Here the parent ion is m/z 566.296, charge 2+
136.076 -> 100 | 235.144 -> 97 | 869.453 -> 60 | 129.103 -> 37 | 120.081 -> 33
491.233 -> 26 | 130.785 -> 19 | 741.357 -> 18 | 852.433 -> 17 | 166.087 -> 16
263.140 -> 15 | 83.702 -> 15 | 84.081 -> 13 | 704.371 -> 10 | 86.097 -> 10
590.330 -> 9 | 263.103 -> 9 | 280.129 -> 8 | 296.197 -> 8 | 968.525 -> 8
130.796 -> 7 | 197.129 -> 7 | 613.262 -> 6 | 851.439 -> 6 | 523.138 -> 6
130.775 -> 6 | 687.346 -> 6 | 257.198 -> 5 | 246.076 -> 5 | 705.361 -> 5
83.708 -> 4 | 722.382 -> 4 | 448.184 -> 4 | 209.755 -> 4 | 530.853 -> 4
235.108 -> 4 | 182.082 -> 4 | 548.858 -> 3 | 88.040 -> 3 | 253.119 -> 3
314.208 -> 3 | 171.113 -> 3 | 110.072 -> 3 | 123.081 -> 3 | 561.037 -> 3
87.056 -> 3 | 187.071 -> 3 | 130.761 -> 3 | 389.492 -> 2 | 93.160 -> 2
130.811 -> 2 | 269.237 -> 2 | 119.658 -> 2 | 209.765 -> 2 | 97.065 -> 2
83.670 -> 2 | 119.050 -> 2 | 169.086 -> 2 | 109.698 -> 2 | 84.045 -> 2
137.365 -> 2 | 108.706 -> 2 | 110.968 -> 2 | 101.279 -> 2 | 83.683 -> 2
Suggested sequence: YVKKFGENF
Match confidence: 0.99
Not ruled out: -
Modifications: none
Molecular formula: C55H78N12O14
Calculated monoisotopic mass: 1130.5760 Da
Intensity explained: 62%
Bond coverage: 6 of 8
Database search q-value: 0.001
Protein: Integrin alpha-4 (ITGA4, P13612)
Explained peaks:
84.045 → Imm-E-H2O
84.081 → Imm-K-NH3
87.056 → Imm-N
120.081 → Imm-F
136.076 → Imm-Y
166.087 → y1
187.071 → int GE
235.144 → a2
257.198 → int KK
263.103 → y2-NH3
263.140 → b2
280.129 → y2
448.184 → y4-H2O
613.262 → y5
741.357 → y6
851.439 → y7-H2O
852.433 → y7-NH3
869.453 → y7
968.525 → y8

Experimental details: Sample organism: Homo sapiens. Experimental condition: material: leukemic blasts; clinical group: acute myeloid leukemia; extract: MHC class I peptides. No enzymatic digestion preceded the measurement of these peptides. Instrument: Q Exactive HF.